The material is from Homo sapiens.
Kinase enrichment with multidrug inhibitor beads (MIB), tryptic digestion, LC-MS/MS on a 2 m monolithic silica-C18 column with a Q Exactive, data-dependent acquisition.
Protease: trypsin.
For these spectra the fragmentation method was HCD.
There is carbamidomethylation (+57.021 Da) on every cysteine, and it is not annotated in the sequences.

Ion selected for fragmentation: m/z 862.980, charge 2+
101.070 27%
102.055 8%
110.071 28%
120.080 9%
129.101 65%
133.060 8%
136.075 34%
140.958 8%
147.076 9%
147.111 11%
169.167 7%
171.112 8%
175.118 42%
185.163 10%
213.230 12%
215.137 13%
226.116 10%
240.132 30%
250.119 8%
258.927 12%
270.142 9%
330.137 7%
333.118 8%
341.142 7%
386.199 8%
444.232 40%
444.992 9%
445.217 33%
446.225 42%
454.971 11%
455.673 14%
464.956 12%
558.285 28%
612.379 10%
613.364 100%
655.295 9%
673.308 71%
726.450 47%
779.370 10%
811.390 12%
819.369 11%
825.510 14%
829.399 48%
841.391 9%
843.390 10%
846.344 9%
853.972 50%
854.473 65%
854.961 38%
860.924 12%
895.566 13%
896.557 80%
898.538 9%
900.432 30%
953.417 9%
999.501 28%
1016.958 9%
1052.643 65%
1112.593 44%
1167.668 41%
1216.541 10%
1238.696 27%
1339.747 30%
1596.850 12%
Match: KEQTADGVAVIPVLQ[Deamidated]R - near certain
Molecular formula: C75H129N21O25 | Calculated monoisotopic mass: 1723.9468 Da | Matched intensity: 61% | Backbone bonds with an ion: 10 of 15 | Protein match: ADP-sugar pyrophosphatase (NUDT5, Q9UKK9) | Position in protein: 55-70 | Observed mass: 1723.945 Da
Fragment assignments:
ion	m/z
immonium Q	101.07
immonium E	102.06
internal-VA	171.11
y1	175.12
b2-H2O	240.13
b3	386.20
b5	558.29
y5	613.36
b6-H2O	655.30
b6	673.31
y6	726.45
b8-H2O	811.39
y7	825.51
b8	829.40
precursor-H2O++	853.97
precursor-NH3++	854.47
y8	896.56
b9	900.43
b10	999.50
y10	1052.64
b11	1112.59
y11	1167.67
y12	1238.70
y13	1339.75
y15	1596.85